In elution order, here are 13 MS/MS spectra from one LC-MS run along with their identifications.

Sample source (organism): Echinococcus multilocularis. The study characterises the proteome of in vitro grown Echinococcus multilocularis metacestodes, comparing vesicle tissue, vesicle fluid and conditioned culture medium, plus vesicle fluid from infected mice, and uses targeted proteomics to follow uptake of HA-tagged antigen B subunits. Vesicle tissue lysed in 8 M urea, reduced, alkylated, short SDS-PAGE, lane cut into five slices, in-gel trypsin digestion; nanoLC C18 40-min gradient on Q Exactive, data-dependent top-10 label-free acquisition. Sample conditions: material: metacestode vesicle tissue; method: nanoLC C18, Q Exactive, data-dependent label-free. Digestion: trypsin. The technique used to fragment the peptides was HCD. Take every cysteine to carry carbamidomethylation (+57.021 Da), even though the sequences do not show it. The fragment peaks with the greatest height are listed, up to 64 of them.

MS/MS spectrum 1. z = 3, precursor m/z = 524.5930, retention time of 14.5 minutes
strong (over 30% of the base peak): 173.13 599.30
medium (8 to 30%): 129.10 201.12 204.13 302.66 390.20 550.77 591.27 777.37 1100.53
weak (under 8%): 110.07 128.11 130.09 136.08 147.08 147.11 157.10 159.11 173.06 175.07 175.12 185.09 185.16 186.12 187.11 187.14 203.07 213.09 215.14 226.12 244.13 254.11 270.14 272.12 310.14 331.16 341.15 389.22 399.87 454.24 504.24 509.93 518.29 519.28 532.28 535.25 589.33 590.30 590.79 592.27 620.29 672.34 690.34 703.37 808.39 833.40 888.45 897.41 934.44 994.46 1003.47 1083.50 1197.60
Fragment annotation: {"147.11": "y1", "204.13": "y2", "390.20": "y4", "518.29": "y5", "589.33": "y6", "703.37": "y7", "888.45": "y9", "1003.47": "y10", "1100.53": "y11", "550.77": "y11++", "1197.60": "y12", "599.30": "y12++", "201.12": "b2", "129.10": "y1-H2O", "130.09": "y1-NH3", "186.12": "y2-H2O", "187.11": "y2-NH3", "1083.50": "y11-NH3", "590.30": "y12-H2O++", "590.79": "y12-NH3++", "270.14": "b3-H2O", "173.13": "a2", "147.08": "int SS-CO", "157.10": "int SP-CO", "175.07": "int SS", "185.09": "int SP", "213.09": "int PD", "254.11": "int SSP-H2O", "272.12": "int SSP", "310.14": "int PPD"}
Best hit: SISSPPDNANAKGEGK (firm)
Precursor mass error: -1.0 ppm
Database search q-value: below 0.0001

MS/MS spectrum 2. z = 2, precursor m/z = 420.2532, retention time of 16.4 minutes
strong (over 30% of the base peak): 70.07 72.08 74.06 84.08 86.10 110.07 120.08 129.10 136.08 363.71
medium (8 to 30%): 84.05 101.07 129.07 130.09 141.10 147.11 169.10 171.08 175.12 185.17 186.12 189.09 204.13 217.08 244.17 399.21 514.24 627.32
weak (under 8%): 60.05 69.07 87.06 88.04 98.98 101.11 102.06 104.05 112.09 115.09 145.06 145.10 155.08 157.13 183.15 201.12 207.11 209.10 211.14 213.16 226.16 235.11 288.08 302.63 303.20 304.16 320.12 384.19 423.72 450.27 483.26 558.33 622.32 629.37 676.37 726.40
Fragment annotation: {"147.11": "y1", "244.17": "y2", "558.33": "y5", "629.37": "y6", "363.71": "y7++", "211.14": "b2", "129.10": "y1-H2O", "130.09": "y1-NH3", "226.16": "y2-H2O", "676.37": "b7-NH3", "183.15": "a2", "384.19": "int PASQ", "483.26": "int PASQV", "60.05": "immonium S", "70.07": "immonium P", "72.08": "immonium V", "84.05": "immonium Q-NH3", "84.08": "immonium K-NH3", "86.10": "immonium L/I", "101.07": "immonium Q", "101.11": "immonium K"}
Best hit: IPASQVPK (firm)
Precursor mass error: +0.7 ppm
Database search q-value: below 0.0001

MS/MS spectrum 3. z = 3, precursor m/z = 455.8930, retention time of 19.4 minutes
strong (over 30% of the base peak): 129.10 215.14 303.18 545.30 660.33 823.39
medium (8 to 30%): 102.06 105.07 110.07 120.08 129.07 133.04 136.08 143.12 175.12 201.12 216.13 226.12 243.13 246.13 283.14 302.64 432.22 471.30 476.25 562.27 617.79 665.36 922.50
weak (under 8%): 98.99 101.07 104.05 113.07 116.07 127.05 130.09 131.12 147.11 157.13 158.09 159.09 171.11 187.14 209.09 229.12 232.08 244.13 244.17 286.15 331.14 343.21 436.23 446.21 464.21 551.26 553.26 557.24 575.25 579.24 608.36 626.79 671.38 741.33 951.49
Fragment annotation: {"175.12": "y1", "303.18": "y2", "432.22": "y3", "545.30": "y4", "660.33": "y5", "823.39": "y6", "951.49": "y7", "476.25": "y7++", "562.27": "y9++", "626.79": "y10++", "243.13": "b2", "158.09": "y1-NH3", "286.15": "y2-NH3", "553.26": "y9-H2O++", "617.79": "y10-H2O++", "215.14": "a2", "201.12": "int DL-CO", "229.12": "int DL", "244.13": "int DK", "464.21": "int GDKY", "101.07": "immonium Q", "102.06": "immonium E", "136.08": "immonium Y"}
Best hit: LEGDKYDLEQR (firm)
Precursor mass error: -0.0 ppm
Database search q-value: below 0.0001

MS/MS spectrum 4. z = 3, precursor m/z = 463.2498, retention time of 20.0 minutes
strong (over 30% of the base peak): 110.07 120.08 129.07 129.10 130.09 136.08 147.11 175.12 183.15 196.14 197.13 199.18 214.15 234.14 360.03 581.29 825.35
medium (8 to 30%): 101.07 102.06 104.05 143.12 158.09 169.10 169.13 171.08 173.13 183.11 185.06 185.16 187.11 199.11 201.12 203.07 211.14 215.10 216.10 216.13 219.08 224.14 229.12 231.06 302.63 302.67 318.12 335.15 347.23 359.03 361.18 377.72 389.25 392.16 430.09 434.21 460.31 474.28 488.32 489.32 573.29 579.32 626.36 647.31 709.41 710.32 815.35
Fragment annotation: {"147.11": "y1", "234.14": "y2", "347.23": "y3", "460.31": "y4", "581.29": "y10++", "129.10": "y1-H2O", "130.09": "y1-NH3", "216.13": "y2-H2O", "199.18": "a2"}
Best hit: IIDDDNNKLISK (good)
Precursor mass error: -5.7 ppm
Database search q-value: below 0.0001

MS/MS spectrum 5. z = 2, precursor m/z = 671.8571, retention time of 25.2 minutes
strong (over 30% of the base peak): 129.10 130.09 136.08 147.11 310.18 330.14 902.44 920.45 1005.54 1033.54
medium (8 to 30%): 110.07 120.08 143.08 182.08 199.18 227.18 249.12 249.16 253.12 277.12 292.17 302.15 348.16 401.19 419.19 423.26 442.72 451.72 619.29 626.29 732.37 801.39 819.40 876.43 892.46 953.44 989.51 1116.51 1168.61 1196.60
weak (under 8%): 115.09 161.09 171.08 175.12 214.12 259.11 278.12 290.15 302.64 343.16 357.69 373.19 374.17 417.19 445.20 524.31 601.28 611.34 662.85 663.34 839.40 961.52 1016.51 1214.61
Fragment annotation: {"147.11": "y1", "310.18": "y2", "423.26": "y3", "524.31": "y4", "611.34": "y5", "417.19": "b3", "619.29": "b5", "732.37": "b6", "819.40": "b7", "920.45": "b8", "1033.54": "b9", "1196.60": "b10", "129.10": "y1-H2O", "130.09": "y1-NH3", "292.17": "y2-H2O", "601.28": "b5-H2O", "357.69": "b6-H2O++", "801.39": "b7-H2O", "902.44": "b8-H2O", "451.72": "b8-H2O++", "1016.51": "b9-NH3", "892.46": "a8", "1005.54": "a9", "1168.61": "a10", "662.85": "prec-H2O++", "663.34": "prec-NH3++", "136.08": "immonium Y"}
Best hit: RMETTLSTLYK (firm)
Precursor mass error: +2.5 ppm
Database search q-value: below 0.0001

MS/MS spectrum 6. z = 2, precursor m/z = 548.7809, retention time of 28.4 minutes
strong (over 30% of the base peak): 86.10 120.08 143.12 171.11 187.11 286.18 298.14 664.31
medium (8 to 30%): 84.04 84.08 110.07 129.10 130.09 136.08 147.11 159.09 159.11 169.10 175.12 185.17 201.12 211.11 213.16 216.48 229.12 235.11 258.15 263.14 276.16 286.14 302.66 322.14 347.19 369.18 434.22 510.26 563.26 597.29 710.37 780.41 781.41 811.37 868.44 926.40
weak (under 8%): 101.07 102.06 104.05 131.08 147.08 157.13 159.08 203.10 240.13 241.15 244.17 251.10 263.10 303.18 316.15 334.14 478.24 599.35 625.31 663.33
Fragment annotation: {"147.11": "y1", "347.19": "y3", "510.26": "y4", "597.29": "y5", "710.37": "y6", "781.41": "y7", "868.44": "y8", "229.12": "b2", "316.15": "b3", "129.10": "y1-H2O", "130.09": "y1-NH3", "258.15": "y2-H2O", "211.11": "b2-H2O", "298.14": "b3-H2O", "369.18": "b4-H2O", "102.06": "a1", "201.12": "a2", "322.14": "int SYA", "84.04": "immonium E-H2O", "84.08": "immonium K-NH3", "86.10": "immonium L/I", "136.08": "immonium Y"}
Best hit: [Acetyl]-SVSAISYAEK (firm)
Precursor mass error: +2.2 ppm
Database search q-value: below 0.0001

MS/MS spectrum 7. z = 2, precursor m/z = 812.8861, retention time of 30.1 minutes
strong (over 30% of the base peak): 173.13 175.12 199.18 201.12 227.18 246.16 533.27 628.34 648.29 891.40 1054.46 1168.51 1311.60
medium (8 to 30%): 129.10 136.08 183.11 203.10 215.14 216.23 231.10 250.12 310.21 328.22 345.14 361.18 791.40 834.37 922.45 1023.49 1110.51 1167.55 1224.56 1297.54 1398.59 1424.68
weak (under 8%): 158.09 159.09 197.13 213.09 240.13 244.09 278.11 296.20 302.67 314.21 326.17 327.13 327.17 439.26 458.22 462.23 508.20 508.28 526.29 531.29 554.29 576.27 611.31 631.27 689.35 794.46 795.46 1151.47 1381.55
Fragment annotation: {"175.12": "y1", "246.16": "y2", "361.18": "y3", "462.23": "y4", "533.27": "y5", "648.29": "y6", "834.37": "y7", "891.40": "y8", "1054.46": "y9", "1168.51": "y10", "1297.54": "y11", "1398.59": "y12", "227.18": "b2", "328.22": "b3", "158.09": "y1-NH3", "631.27": "y6-NH3", "1151.47": "y10-NH3", "1381.55": "y12-NH3", "310.21": "b3-H2O", "439.26": "b4-H2O", "199.18": "a2", "197.13": "int LT-H2O", "203.10": "int TE-CO", "213.09": "int TE-H2O", "215.14": "int LT", "231.10": "int TE", "244.09": "int EN", "250.12": "int NY-CO", "278.11": "int NY", "327.13": "int TEN-H2O", "345.14": "int TEN", "458.22": "int LTEN", "508.20": "int TENY", "136.08": "immonium Y", "159.09": "immonium W"}
Best hit: ILTENYGWDATDAR (firm)
Precursor mass error: +2.9 ppm
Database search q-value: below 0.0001

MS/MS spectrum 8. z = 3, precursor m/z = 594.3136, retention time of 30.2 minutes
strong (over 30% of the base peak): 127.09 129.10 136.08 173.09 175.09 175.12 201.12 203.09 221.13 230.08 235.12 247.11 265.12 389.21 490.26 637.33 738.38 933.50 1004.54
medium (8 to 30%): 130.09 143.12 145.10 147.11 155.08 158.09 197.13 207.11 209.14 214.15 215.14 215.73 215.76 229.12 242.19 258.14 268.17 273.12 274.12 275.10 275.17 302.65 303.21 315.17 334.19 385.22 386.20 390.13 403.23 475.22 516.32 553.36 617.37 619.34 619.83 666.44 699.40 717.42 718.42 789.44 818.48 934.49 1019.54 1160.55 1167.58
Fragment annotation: {"147.11": "y1", "275.17": "y2", "403.23": "y3", "516.32": "y4", "617.37": "y5", "789.44": "y7", "1019.54": "y9", "129.10": "y1-H2O", "130.09": "y1-NH3", "258.14": "y2-NH3", "385.22": "y3-H2O", "386.20": "y3-NH3", "275.10": "b2-H2O", "390.13": "b3-H2O", "265.12": "a2", "136.08": "immonium Y"}
Best hit: EYDILKTEATTLQQK (firm)
Precursor mass error: -3.6 ppm
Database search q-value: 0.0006

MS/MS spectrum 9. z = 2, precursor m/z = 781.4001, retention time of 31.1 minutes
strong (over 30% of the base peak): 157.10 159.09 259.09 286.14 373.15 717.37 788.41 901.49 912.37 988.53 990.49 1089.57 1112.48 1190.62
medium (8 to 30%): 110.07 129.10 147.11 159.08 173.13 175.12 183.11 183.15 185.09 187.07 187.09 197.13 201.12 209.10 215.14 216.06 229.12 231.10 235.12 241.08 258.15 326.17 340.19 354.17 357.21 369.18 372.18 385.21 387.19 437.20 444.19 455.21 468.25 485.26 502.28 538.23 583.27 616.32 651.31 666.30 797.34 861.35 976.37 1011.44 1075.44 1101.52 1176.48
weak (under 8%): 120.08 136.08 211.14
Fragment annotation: {"175.12": "y1", "502.28": "y4", "616.32": "y5", "717.37": "y6", "788.41": "y7", "901.49": "y8", "988.53": "y9", "1089.57": "y10", "1190.62": "y11", "259.09": "b2", "485.26": "y4-NH3", "241.08": "b2-H2O", "354.17": "b3-H2O", "455.21": "b4-H2O", "231.10": "a2", "444.19": "int TNPM"}
Best hit: EELTTSLATNPMVR (firm)
Precursor mass error: +2.5 ppm
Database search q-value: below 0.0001
Apparently also in the isolation window: VGEVTVDMM[Oxidation]YGGMR (2+, m/z 780.85): b2 157.10, b3 286.14, b4 385.21, y5 583.27, y7 861.35, y8 976.37, y9 1075.44, y10 1176.48

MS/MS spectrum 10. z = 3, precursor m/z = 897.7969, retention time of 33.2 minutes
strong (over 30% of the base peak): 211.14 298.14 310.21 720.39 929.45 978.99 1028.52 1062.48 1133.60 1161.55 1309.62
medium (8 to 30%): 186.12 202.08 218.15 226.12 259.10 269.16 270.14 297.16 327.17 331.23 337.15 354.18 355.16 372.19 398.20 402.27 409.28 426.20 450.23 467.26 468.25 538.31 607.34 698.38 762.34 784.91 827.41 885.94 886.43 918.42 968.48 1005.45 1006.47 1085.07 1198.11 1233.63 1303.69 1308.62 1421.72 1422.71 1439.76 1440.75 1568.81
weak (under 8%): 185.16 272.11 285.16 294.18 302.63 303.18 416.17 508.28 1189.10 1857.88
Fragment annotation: {"218.15": "y2", "331.23": "y3", "402.27": "y4", "1439.76": "y13", "720.39": "y13++", "1568.81": "y14", "784.91": "y14++", "885.94": "y16++", "1857.88": "y17", "929.45": "y17++", "978.99": "y18++", "1028.52": "y19++", "1085.07": "y20++", "1133.60": "y21++", "1198.11": "y22++", "1233.63": "y23++", "226.12": "b3", "297.16": "b4", "426.20": "b5", "1189.10": "y22-H2O++", "269.16": "a4", "398.20": "a5", "211.14": "int PL", "298.14": "int PAE", "310.21": "int PLV", "327.17": "int PQT", "409.28": "int PLVV", "508.28": "int PAEPL", "607.34": "int PAEPLV"}
Best hit: GAPAEPLVVSSDEPPRPQTTMEALAK (firm)
Precursor mass error: +3.8 ppm
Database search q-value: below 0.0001
Apparently also in the isolation window: SNGLLFVGSGVSGGEEGAR (2+, m/z 896.95): b2 202.08, b3 259.10, y3 303.18, b4 372.19, y8 762.34, y10 918.42, y12 1062.48, y13 1161.55, y14 1308.62

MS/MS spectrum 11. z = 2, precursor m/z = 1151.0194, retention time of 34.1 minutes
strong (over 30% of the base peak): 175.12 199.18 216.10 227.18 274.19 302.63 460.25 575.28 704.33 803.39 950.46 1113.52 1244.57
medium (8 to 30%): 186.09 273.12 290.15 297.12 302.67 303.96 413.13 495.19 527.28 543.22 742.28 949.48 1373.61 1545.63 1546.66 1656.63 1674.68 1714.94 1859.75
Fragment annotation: {"175.12": "y1", "274.19": "y2", "460.25": "y4", "575.28": "y5", "704.33": "y6", "803.39": "y7", "950.46": "y8", "1113.52": "y9", "1244.57": "y10", "1373.61": "y11", "1545.63": "y13", "1674.68": "y14", "1859.75": "y16", "227.18": "b2", "199.18": "a2", "186.09": "int QG", "216.10": "int SQ", "273.12": "int SQG"}
Best hit: IISQGQEGDEMYFVEDGEVR (firm)
Precursor mass error: -1.1 ppm
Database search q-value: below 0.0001

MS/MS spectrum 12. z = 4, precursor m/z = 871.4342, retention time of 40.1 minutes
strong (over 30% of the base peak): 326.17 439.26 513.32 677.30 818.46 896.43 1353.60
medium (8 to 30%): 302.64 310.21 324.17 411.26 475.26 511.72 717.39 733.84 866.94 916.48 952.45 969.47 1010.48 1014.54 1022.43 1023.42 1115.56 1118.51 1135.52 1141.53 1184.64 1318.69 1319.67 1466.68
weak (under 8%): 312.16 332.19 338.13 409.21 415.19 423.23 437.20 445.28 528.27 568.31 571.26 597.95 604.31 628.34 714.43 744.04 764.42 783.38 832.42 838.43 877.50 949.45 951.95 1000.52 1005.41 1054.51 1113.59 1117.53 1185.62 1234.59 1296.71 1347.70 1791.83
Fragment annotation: {"513.32": "y5", "628.34": "y6", "1000.52": "y9", "1113.59": "y10", "1184.64": "y11", "1347.70": "y12", "838.43": "y16++", "866.94": "y17++", "916.48": "y18++", "1014.54": "y20++", "312.16": "b3-H2O", "568.31": "b5-H2O", "1141.53": "b22-NH3++"}
Best hit: DTLKQYGFDGDNTPVVGGSALYALEDKDPAIGR (good)
Precursor mass error: +2.2 ppm
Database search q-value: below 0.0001

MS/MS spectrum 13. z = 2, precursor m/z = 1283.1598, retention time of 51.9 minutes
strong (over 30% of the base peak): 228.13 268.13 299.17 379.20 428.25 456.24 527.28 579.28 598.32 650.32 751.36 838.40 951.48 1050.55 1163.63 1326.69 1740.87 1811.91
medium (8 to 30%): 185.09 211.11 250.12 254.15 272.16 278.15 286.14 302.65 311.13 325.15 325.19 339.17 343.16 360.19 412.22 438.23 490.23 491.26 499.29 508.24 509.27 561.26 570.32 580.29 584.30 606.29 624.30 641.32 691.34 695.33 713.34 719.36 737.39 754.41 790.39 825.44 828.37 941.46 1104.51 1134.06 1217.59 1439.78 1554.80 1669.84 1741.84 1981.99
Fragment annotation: {"278.15": "y2", "379.20": "y3", "508.24": "y4", "579.28": "y5", "650.32": "y6", "751.36": "y7", "838.40": "y8", "951.48": "y9", "1050.55": "y10", "1163.63": "y11", "1326.69": "y12", "1439.78": "y13", "1554.80": "y14", "1669.84": "y15", "1740.87": "y16", "1811.91": "y17", "228.13": "b2", "299.17": "b3", "584.30": "b6", "641.32": "b7", "754.41": "b8", "825.44": "b9", "490.23": "y4-H2O", "561.26": "y5-H2O", "211.11": "b2-NH3", "624.30": "b7-NH3", "737.39": "b8-NH3", "185.09": "int PS", "254.15": "int TGL-H2O", "268.13": "int PST-H2O", "272.16": "int TGL", "286.14": "int PST", "343.16": "int PSTG", "456.24": "int PSTGL", "527.28": "int PSTGLA"}
Best hit: INAPSTGLAADDLYIVLSTAAETMK (firm)
Precursor mass error: +0.3 ppm
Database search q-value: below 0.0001